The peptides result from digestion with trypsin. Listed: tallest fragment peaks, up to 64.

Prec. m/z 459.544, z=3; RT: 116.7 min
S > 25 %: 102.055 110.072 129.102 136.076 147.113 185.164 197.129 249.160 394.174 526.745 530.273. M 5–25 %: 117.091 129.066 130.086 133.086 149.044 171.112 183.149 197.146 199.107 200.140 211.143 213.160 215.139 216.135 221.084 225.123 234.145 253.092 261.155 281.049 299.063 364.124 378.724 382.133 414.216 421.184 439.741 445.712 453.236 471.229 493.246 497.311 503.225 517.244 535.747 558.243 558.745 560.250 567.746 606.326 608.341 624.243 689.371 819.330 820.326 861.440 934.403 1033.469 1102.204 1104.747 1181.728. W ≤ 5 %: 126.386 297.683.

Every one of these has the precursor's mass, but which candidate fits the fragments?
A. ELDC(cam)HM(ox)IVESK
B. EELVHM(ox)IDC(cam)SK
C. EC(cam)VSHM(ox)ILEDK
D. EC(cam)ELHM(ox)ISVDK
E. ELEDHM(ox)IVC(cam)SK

The answer is ELEDHM(ox)IVC(cam)SK, option E. In terms of matched b and y ions, the counts are 3 for A, 4 for B, 2 for C, 2 for D and 8 for E.

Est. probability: 0.99
Fragment assignments: 102.055: a(1), 110.072: immonium H, 129.102: y(1)-H2O, 130.086: y(1)-NH3, 147.113: y(1), 215.139: a(2), 216.135: y(2)-H2O, 225.123: b(2)-H2O, 234.145: y(2), 364.124: internal EDH-H2O, 382.133: internal EDH, 394.174: y(3), 445.712: y(7)++, 471.229: y(8)-CH4SO++, 493.246: y(4), 503.225: y(8)++, 535.747: y(9)-CH4SO++, 558.745: y(9)-H2O++, 567.746: y(9)++, 606.326: y(5)